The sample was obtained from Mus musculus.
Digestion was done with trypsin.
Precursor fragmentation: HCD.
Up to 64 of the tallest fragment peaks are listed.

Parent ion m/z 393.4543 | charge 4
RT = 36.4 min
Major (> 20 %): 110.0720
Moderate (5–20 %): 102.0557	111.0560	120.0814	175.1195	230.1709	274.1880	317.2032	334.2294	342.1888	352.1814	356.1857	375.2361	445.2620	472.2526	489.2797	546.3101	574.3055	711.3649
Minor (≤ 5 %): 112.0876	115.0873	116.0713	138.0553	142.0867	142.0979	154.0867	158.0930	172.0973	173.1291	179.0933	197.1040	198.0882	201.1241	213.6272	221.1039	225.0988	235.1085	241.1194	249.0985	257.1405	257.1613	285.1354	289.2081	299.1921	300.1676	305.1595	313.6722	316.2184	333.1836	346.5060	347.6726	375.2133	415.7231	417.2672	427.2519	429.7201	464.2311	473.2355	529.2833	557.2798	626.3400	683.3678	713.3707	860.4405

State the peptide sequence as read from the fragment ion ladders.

The neutral mass of the precursor (m/z 393.4543, 4+) is 1569.788 Da.

y ions, from the C-terminus, starting at water plus a proton (19.018):
y1 175.1195: +156.1017 = R
y2 274.1880: +99.0685 = V
y3 375.2361: +101.0481 = T
y4 489.2797: +114.0436 = N
y5 626.3400: +137.0603 = H
y6 713.3707: +87.0307 = S
y7 860.4405: +147.0698 = F
Mass difference, last y ion to MH+: 710.35 = unidentified residues

b ladder, read from the N-terminal end, beginning with a proton (1.007):
b1 317.2032: +316.1959 = S with the terminal +229.16
b2 445.2620: +128.0588 = Q
b3 574.3055: +129.0435 = E
b4 711.3649: +137.0594 = H

This spectrum was matched to [+229.1629]-SQEHFSHNTVR, which has a computed mass of 1569.785 Da.

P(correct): 99%
Interpreted peaks: H immonium at 110.0720, b3 at 574.3055, y1 at 175.1195, F immonium at 120.0814, b2 at 445.2620, b4++ at 356.1857, y4 at 489.2797, b1 at 317.2032, E immonium at 102.0557, y3 at 375.2361, a3 at 546.3101, y4-NH3 at 472.2526, y2 at 274.1880, cleaved tag at 230.1709, b4 at 711.3649, a2 at 417.2672, internal-SH-CO at 197.1040, y1-NH3 at 158.0930, internal-TV-CO at 173.1291, internal-HF-CO at 257.1405, internal-SH at 225.0988, internal-HF at 285.1354, y5++ at 313.6722, b6++ at 473.2355, y6 at 713.3707, b6-H2O++ at 464.2311, a1 at 289.2081, b3-NH3 at 557.2798, y2-NH3 at 257.1613, y7 at 860.4405, y5-NH3++ at 305.1595, b5++ at 429.7201, y5 at 626.3400, internal-TV at 201.1241, a4 at 683.3678, b2-H2O at 427.2519, b4-NH3++ at 347.6726, internal-FS at 235.1085, R-NH3 immonium at 112.0876